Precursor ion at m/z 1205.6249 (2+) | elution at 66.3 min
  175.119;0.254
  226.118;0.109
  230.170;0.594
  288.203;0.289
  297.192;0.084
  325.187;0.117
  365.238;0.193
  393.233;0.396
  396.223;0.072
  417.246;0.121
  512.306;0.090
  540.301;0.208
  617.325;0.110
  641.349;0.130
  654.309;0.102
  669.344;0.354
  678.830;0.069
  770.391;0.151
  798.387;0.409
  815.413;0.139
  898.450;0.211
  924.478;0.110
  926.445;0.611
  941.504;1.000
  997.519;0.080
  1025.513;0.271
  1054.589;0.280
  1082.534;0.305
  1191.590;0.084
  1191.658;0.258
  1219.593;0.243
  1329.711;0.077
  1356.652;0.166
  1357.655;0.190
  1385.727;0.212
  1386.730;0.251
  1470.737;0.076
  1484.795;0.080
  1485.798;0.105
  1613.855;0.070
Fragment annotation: y1 = 175.119; y2 = 288.203; y3 = 417.246; y5 = 617.325; y9 = 941.504; y10 = 1054.589; y13 = 1385.727; y14 = 1484.795; b1 = 393.233; b2 = 540.301; b3 = 669.344; b4 = 798.387; b5 = 926.445; b6 = 1025.513; b7 = 1082.534; b8 = 1219.593; b9 = 1356.652; b9^2 = 678.830; y9-NH3 = 924.478; a1 = 365.238; a2 = 512.306; a3 = 641.349; a4 = 770.391; a5 = 898.450; a6 = 997.519; PGA internal = 226.118; PGAV internal = 325.187; PGAVA internal = 396.223; tag ion = 230.170; b9 isotope = 1357.655; y13 isotope = 1386.730; y14 isotope = 1485.798
Possible identities:
- [+229.1629]-YFEEQVGHHLPGAVAEELR, 0.99
Modified residues: a TMT 6/10/11-plex tag on the N-terminus | Elemental formula: C106[13C]4H165N28[15N]O32 | Monoisotopic mass: 2409.2280 Da | Precursor error: +3.0 ppm | Bonds covered: 14 of 18 | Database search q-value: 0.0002 | Organism: Drosophila melanogaster | Order not fixed by the main ion series: P11-V14, A15-E16

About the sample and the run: The origin of the sample is Drosophila melanogaster. Recorded for this sample: run type: fraction series; strain: w1118; material: thorax (skeletal muscle), male; mixed conditions: age 1 week and 8 weeks; fraction: 11. Proteins were subjected to digestion with trypsin. Setup: Orbitrap Fusion, HCD.